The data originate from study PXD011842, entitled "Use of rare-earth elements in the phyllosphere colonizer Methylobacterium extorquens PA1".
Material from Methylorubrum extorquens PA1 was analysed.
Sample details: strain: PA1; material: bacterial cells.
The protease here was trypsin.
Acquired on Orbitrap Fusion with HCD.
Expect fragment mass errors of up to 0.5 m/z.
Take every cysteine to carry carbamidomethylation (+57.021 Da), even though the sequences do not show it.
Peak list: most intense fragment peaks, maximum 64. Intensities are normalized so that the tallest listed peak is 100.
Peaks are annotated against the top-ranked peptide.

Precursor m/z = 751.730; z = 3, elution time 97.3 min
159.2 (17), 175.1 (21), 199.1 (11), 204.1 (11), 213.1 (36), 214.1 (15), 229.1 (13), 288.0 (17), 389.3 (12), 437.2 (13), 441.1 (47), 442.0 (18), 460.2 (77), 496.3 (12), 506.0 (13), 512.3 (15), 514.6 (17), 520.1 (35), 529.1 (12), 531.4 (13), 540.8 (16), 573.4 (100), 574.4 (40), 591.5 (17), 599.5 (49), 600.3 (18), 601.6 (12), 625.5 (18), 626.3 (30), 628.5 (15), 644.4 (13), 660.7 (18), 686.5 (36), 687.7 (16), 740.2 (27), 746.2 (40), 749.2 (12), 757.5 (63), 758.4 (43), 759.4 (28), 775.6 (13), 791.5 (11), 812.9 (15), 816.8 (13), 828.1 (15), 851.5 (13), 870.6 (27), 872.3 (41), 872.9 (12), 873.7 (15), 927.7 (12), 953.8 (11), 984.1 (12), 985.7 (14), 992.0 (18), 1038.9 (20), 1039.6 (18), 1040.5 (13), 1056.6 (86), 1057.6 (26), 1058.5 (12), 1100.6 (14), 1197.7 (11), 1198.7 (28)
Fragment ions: 175.1: y1 | 389.3: y3 | 460.2: y4 | 573.4: y5 | 686.5: y6 | 872.3: y8 | 985.7: y9 | 1100.6: y10 | 1197.7: y11 | 599.5: y11 2+ | 628.5: b5 | 870.6: b7 | 1056.6: b9 | 529.1: b9 2+ | 496.3: b4-NH3 | 775.6: b14-H2O 2+ | 749.2: y14 2+ or b13 2+ | 757.5: y7 or b6 | 746.2: precursor-H2O 3+ | 574.4: y5 M+1 | 1057.6: b9 M+1
Peptide call: QLDRDEIGEPDLDALLATLR (confident)
Monoisotopic mass: 2252.1648 Da | Backbone bonds with an ion: 11 of 19 | Precursor neutral mass: 2252.168 Da | Residues whose order the peaks leave open: Q1-D5, E6-I7, G8-E9, D13-A14, T18-L19